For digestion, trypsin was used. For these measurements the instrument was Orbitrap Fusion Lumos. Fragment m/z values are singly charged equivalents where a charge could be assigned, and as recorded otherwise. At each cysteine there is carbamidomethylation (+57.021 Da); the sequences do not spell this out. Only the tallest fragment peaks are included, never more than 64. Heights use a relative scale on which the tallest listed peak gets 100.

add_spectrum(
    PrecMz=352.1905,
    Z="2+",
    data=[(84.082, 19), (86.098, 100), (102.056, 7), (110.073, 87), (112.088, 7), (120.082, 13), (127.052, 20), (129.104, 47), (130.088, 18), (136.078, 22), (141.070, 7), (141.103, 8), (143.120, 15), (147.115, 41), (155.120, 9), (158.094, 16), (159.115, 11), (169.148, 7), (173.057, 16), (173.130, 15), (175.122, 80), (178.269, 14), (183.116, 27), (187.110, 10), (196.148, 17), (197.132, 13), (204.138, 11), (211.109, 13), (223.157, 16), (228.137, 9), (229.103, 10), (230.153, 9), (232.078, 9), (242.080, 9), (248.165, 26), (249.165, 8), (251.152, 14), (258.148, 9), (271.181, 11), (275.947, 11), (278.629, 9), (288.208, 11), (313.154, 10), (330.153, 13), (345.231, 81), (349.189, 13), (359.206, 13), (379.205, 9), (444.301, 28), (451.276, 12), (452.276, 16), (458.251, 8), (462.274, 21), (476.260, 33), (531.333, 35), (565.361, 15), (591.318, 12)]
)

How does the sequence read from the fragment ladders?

The precursor m/z of 352.1905 at charge 2+ translates to a neutral mass of 702.366 Da.

The y series is read from the C-terminus and starts from water plus a proton (19.018):
y1 175.122: +156.104 = R
y2 288.208: +113.086 = L/I
y3 345.231: +57.023 = G
y4 444.301: +99.070 = V
y5 531.333: +87.032 = S
MH+ - last y ion: 172.04 = tentatively D + G, order unknown

What the steps support is [gap 172.04]SVGLR; they leave the rest open. Each L may be isoleucine.

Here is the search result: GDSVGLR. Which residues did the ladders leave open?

172.04 = GD (calculated 172.048)
Calculated mass 702.366 Da; observed 702.366 Da.

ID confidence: very strong, 98%
Fragment matches:
86.098 imm(L/I)
112.088 imm(R-NH3)
158.094 y1-NH3
173.057 b2
175.122 y1
242.080 b3-H2O
271.181 y2-NH3
288.208 y2
345.231 y3
444.301 y4
531.333 y5